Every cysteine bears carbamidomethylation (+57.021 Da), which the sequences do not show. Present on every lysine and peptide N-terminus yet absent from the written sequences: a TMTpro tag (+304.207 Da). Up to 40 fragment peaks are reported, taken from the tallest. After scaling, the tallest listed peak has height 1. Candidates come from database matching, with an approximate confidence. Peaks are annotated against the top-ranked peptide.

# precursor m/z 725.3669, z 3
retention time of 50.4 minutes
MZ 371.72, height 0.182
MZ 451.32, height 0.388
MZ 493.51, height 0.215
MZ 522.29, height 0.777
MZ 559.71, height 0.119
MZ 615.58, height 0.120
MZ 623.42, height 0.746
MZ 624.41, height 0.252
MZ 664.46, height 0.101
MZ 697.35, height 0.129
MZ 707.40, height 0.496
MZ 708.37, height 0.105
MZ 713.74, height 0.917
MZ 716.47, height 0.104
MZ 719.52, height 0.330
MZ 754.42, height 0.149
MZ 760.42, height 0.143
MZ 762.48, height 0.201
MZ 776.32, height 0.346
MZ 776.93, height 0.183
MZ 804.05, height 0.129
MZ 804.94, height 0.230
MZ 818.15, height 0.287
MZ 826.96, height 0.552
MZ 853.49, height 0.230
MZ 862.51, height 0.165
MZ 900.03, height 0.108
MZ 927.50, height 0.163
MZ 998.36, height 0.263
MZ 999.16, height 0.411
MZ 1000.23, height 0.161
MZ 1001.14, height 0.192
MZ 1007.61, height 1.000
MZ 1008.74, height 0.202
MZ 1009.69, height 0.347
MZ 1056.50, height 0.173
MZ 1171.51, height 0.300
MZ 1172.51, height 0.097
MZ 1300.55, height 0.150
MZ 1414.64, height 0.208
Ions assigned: 451.32: y1, 522.29: y2, 559.71: y7++, 623.42: y3, 697.35: b4, 719.52: precursor-H2O+++, 760.42: y4, 776.32: b11++, 826.96: b12++, 853.49: b13-H2O++, 862.51: b13++, 900.03: y13++, 927.50: b6, 1056.50: b7, 1171.51: b8, 1172.51: b8 M+1, 1300.55: b9, 1414.64: b10
Peptide: AASYTEEDENHTAK (0.99)
Chemical formula: C80[13C]14H146N20[15N]4O34 | Precursor mass error: +0.2 ppm | Backbone bonds with an ion: 10 of 13 | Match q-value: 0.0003 | Source protein: Desmoglein-2 (DSG2, Q14126) | Location: 780-793 | Protein's organism: Homo sapiens | Precursor neutral mass: 2173.079 Da

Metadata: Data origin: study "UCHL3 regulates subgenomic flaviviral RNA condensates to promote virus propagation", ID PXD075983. This sample is of Homo sapiens origin. Conditions of this sample: strain: HEK293; material: streptavidin pulldown of cell lysate; extract: biotinylated proteins (BASU proximity labelling, streptavidin enrichment); mixed conditions: ZIKV sfRNA-BoxB or control RNA motif, Zika virus or mock infection. Digest: trypsin. Instrument used: Q Exactive HF. Fragmentation used: CID. Fragments were measured at unit resolution, so match them within 0.5 m/z.